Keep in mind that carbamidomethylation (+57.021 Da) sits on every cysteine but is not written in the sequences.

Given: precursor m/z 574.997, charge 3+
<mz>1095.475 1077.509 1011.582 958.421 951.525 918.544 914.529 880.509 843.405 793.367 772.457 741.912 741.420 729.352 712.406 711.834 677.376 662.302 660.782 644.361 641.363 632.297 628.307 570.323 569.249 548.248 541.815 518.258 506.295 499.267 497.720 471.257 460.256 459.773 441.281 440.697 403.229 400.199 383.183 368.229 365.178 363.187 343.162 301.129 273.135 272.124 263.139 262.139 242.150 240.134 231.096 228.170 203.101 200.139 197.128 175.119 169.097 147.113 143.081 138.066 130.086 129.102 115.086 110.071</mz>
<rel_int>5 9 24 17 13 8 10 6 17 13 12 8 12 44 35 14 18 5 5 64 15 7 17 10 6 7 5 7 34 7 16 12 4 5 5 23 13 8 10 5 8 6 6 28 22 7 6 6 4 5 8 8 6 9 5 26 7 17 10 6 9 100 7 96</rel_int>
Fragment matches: y1 +K 147.113, y2 +D 262.139, y3 +T 363.187, y6 +PAL 644.361, y7 +K 772.457, y9 +AA 914.529, y10 +P 1011.582, y10^2+ 506.295, y11^2+ +A 541.815, y14^2+ +AEA 677.376, y15^2+ +K 741.420, b2 +AA 143.081, b3 +V 242.150, b5 +KA 441.281, b6 +E 570.323, b7 +A 641.363, b11 951.525, y1-H2O 129.102, y1-NH3 130.086, a2 115.086, internal AAP 240.134, internal AEA 272.124, internal AEAA 343.162, internal PAAK 368.229
Call: AAVKAEAAPAAKPALTDK
Reliability: firm
Mods: none | Monoisotopic mass: 1721.9676 Da | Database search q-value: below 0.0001 | Neutral mass: 1721.969 Da
Likely co-fragmented peptide: HYVVEHDNPNDIDR (3+, m/z 574.93): y1 175.119, b2 301.129, b3 400.199, y3 403.229, b4 499.267, y4 518.258, b5 628.307, y5 632.297, y6 729.352, y8 958.421, y9 1095.475

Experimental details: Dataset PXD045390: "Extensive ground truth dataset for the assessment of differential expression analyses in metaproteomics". Proteins were proteolysed with trypsin. MS2 spectra: HCD, acquired on Orbitrap Exploris 480.